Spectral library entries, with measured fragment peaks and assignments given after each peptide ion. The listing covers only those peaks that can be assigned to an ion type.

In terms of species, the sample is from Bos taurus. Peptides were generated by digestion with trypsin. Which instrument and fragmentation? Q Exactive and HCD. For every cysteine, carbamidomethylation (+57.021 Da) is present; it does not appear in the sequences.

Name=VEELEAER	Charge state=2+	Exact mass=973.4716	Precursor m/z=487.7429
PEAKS
1. 175.119 / 342 "y1"
2. 201.123 / 999 "a2"
3. 229.118 / 378 "b2"
4. 504.239 / 224 "y4"
5. 617.321 / 308 "y5"
6. 746.368 / 993 "y6"
7. 875.415 / 384 "y7"
//
Conf.: high, 99%

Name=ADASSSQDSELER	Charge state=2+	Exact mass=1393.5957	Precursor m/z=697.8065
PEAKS
1. 159.076 / 289 "a2"
2. 175.119 / 390 "y1"
3. 187.071 / 438 "b2"
4. 258.109 / 480 "b3"
5. 327.133 / 197 "b4-H2O"
6. 345.141 / 214 "b4"
7. 633.312 / 366 "y5"
8. 748.347 / 747 "y6"
9. 876.406 / 428 "y7"
10. 963.430 / 999 "y8"
11. 1050.465 / 930 "y9"
12. 1137.503 / 446 "y10"
//
Conf.: high, 99%